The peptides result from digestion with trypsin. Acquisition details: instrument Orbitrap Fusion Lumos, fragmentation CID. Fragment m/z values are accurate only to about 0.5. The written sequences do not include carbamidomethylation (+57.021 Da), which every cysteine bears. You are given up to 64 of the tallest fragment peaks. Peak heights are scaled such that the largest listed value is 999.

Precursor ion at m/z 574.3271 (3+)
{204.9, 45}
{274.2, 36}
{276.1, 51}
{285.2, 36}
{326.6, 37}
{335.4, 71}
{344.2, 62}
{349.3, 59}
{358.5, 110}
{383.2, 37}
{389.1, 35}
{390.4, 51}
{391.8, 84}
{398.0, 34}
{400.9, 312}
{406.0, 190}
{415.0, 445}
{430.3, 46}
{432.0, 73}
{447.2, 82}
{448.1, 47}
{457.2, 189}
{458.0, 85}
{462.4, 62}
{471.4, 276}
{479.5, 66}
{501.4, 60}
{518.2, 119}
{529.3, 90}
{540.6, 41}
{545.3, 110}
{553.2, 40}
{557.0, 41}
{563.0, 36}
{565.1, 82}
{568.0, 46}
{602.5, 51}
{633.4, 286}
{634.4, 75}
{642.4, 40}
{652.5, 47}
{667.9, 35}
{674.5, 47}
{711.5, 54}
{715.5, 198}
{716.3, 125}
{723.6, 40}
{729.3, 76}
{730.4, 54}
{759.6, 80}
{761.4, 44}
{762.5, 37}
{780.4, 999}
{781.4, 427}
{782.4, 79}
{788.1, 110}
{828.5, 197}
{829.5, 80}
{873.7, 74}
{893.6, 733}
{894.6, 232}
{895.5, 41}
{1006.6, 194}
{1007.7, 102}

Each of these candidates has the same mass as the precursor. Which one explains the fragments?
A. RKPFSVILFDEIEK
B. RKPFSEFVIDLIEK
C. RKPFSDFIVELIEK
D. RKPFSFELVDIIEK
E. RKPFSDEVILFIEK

A, which is RKPFSVILFDEIEK.

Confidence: 0.99
Labelled peaks:
y2 276.1
y4 518.2
y5 633.4
y6 780.4
y7 893.6
y7++ 447.2
y8 1006.6
b2 285.2
b4 529.3
b6 715.5
b6++ 358.5
b7 828.5
b7++ 415.0
b8++ 471.4
b10++ 602.5
b12++ 723.6
b13++ 788.1
b7-H2O++ 406.0
y5 isotope 634.4
y6 isotope 781.4
b7 isotope 829.5
y7 isotope 894.6
y8 isotope 1007.7